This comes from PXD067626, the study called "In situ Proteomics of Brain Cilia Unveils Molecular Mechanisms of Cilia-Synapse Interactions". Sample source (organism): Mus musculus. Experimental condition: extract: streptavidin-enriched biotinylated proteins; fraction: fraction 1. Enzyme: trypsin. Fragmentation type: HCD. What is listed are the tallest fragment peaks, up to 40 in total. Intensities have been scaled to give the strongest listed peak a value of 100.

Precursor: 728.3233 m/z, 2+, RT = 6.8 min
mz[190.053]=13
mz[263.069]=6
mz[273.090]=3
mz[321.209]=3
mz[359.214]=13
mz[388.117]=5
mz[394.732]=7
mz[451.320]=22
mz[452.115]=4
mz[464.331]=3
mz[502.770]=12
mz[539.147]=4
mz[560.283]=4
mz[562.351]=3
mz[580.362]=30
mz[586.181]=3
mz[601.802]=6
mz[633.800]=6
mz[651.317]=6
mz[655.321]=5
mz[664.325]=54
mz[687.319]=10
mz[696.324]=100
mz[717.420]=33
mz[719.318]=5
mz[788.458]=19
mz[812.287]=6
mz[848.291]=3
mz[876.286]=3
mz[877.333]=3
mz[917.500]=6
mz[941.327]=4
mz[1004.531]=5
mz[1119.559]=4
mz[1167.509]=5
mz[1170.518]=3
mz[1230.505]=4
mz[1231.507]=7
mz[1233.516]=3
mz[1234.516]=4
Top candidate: (+42.01)-M(+15.99)M(+15.99)DSEAHEK(+304.21), 99%
Chemical formula: C52[13C]7H95N13[15N]2O23S2
Monoisotopic mass: 1454.6342 Da
Explained intensity: 71%
Cleavages seen: 8 of 8
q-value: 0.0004
Precursor neutral mass: 1454.632 Da
Marked peaks: 451.320 (y1); 580.362 (y2); 717.420 (y3); 788.458 (y4); 394.732 (y4²⁺); 917.500 (y5); 1004.531 (y6); 502.770 (y6²⁺); 1119.559 (y7); 560.283 (y7²⁺); 633.800 (y8²⁺); 190.053 (b1); 452.115 (b3); 539.147 (b4); 876.286 (b7); 562.351 (y2-H2O); 601.802 (y8-CH4SO²⁺); 273.090 (b2-CH4SO); 388.117 (b3-CH4SO); 812.287 (b7-CH4SO); 941.327 (b8-CH4SO); 848.291 (a7); 696.324 (precursor-CH4SO²⁺); 719.318 (precursor-H2O²⁺); 263.069 (internal M(+15.99)D)